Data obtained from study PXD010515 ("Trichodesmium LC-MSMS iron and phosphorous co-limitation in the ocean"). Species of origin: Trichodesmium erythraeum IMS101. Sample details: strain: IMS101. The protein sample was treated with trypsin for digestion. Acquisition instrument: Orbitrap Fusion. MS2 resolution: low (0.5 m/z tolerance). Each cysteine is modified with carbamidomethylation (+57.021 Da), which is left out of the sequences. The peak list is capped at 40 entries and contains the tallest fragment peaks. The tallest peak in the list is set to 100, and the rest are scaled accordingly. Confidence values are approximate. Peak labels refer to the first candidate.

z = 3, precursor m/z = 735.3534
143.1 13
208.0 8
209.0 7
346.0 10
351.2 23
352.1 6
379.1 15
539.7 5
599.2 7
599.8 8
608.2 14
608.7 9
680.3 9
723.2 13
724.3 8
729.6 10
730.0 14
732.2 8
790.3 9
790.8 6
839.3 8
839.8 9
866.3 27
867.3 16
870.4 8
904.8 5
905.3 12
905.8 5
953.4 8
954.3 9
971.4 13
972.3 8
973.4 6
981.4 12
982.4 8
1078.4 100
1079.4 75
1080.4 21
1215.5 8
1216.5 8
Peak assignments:
- 680.3: y5
- 866.3: y7
- 981.4: y8
- 1078.4: y9
- 539.7: y9++
- 1215.5: y10
- 608.7: y10++
- 732.2: y12++
- 790.3: y13++
- 839.8: y14++
- 905.3: y15++
- 954.3: y16++
- 599.2: y10-H2O++
- 208.0: b2-H2O
- 379.1: b4-NH3
- 870.4: b8-H2O
- 971.4: b9-H2O
- 723.2: b7-H2O or y12-H2O++
- 729.6: precursor-H2O+++
- 867.3: y7 13C
- 972.3: b9-H2O 13C
- 982.4: y8 13C
- 1079.4: y9 13C
Proposed peptide: QPAVMVDFTHPDSVYENVR, probability 99%
PTMs: none
Mass error: +0.7 ppm
Share of listed intensity explained: 70%
Bond coverage: 10 of 18
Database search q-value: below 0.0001
Source protein: 4-hydroxy-tetrahydrodipicolinate reductase (dapB, Q10YI1)
Neutral mass: 2203.038 Da